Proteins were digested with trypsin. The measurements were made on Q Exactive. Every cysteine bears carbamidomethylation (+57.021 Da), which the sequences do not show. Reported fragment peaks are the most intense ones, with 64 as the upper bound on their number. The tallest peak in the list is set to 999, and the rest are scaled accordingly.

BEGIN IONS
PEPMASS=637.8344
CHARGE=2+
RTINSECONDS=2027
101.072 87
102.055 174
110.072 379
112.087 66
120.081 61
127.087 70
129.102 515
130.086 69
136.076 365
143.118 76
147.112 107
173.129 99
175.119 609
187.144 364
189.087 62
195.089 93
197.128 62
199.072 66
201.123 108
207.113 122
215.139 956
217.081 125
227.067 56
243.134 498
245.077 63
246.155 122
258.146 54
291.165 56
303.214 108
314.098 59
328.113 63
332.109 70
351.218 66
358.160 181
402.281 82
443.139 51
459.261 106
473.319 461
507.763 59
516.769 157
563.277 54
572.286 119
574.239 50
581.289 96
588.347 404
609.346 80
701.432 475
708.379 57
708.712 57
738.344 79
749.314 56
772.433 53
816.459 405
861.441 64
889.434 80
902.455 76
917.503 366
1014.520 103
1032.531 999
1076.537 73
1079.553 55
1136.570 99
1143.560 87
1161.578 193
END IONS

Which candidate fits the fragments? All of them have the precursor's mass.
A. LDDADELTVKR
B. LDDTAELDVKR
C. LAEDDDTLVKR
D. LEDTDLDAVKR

Choose D, LEDTDLDAVKR.

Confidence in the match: confident, 99%
What each peak is: 175.12 -> y1, 303.21 -> y2, 402.28 -> y3, 473.32 -> y4, 588.35 -> y5, 701.43 -> y6, 351.22 -> y6++, 816.46 -> y7, 917.50 -> y8, 459.26 -> y8++, 1032.53 -> y9, 516.77 -> y9++, 1161.58 -> y10, 581.29 -> y10++, 243.13 -> b2, 358.16 -> b3, 574.24 -> b5, 1014.52 -> y9-H2O, 507.76 -> y9-H2O++, 1143.56 -> y10-H2O, 572.29 -> y10-H2O++, 215.14 -> a2, 189.09 -> DT-CO internal, 199.07 -> DT-H2O internal, 217.08 -> DT internal, 227.07 -> ED-H2O internal, 245.08 -> ED internal, 314.10 -> DTD-H2O internal, 332.11 -> DTD internal, 102.06 -> immonium E, 112.09 -> immonium R-NH3